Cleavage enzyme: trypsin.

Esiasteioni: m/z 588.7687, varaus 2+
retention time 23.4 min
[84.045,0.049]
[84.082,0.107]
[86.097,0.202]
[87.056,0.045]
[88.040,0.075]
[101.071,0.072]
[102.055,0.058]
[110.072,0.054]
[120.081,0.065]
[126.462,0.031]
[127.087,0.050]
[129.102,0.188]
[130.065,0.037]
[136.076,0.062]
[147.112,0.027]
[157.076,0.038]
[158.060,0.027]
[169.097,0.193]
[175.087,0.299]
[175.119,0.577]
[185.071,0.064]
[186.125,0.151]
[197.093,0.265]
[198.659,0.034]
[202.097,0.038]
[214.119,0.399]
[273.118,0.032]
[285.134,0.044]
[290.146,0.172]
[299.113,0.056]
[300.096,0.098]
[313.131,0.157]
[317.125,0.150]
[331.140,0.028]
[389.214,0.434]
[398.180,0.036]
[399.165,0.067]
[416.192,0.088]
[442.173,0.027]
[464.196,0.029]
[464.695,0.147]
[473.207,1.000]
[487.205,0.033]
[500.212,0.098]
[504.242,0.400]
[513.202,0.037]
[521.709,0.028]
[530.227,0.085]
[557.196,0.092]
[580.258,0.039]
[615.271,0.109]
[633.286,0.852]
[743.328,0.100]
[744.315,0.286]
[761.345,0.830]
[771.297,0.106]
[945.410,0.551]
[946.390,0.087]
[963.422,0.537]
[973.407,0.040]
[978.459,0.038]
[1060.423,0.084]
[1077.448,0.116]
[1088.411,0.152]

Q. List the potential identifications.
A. VNW[Oxidation]QEDVDR
Match confidence: fairly high, 90%

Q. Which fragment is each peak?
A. 473.207 is y7-H2O(2+); 633.286 is y5; 761.345 is y6; 175.119 is y1; 945.410 is y7-H2O; 963.422 is y7; 389.214 is y3; 504.242 is y4; 214.119 is b2; 744.315 is y6-NH3; 197.093 is b2-NH3; 290.146 is y2; 186.125 is a2; 317.125 is internal NW[Oxidation]; 615.271 is y5-H2O; 771.297 is b6-NH3; 743.328 is y6-H2O; 416.192 is b3; 946.390 is y7-NH3; 530.227 is y8-H2O(2+); 88.040 is imm. D; 101.071 is imm. Q; 399.165 is b3-NH3; 102.055 is imm. E; 84.045 is imm. E-H2O; 87.056 is imm. N; 580.258 is p-NH3(2+); 398.180 is b3-H2O; 273.118 is y2-NH3; 331.140 is internal W[Oxidation]Q

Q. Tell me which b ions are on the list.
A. b2 and b3.

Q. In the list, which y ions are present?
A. y1, y2, y3, y4, y5, y6 and y7.

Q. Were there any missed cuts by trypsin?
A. Count: 0.

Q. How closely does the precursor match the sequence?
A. +1.8 ppm, based on a calculated m/z of 588.7676.